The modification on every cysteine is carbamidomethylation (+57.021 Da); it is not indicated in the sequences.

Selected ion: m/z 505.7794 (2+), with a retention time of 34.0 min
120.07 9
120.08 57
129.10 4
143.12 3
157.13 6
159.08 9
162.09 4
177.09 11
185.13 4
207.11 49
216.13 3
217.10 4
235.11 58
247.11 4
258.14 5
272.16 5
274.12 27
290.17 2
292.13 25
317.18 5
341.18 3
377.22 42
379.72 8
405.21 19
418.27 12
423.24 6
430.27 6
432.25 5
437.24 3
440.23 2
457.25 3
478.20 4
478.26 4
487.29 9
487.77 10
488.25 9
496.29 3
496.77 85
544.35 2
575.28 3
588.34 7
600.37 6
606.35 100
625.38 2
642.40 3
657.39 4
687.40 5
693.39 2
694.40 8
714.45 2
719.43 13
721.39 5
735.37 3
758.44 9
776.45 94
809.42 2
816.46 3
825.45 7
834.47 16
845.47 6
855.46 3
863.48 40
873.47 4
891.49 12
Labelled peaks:
y1: 120.07
immonium F: 120.08
y2-H2O: 159.08
y2: 177.09
a2: 207.11
internal-SK: 216.13
b2-H2O: 217.10
b2: 235.11
internal-SGL: 258.14
y3-H2O: 272.16
b3-H2O: 274.12
y3: 290.17
b3: 292.13
internal-TSK: 317.18
a4: 377.22
y8-H2O^2: 379.72
b4: 405.21
y4: 418.27
y9-H2O^2: 423.24
internal-LTSK: 430.27
y9^2: 432.25
y5-H2O: 487.29
b5-H2O: 488.25
p-H2O^2: 496.77
b6-H2O: 575.28
y6-H2O: 588.34
y6: 606.35
a7: 693.39
y7: 719.43
b7: 721.39
y8-H2O: 758.44
y8: 776.45
b8-H2O: 816.46
b8: 834.47
y9-H2O: 845.47
y9: 863.48
b9: 891.49
ID: FSGLTSKLGT 99%
PTMs: none
Calculated mass: 1009.5444 Da
Mass error: -0.2 ppm
Explained intensity: 88%
Residues whose order the peaks leave open: T5-S6

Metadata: Conditions of this sample: run type: standard. Fragmentation by HCD. The sample consists of synthetic peptides.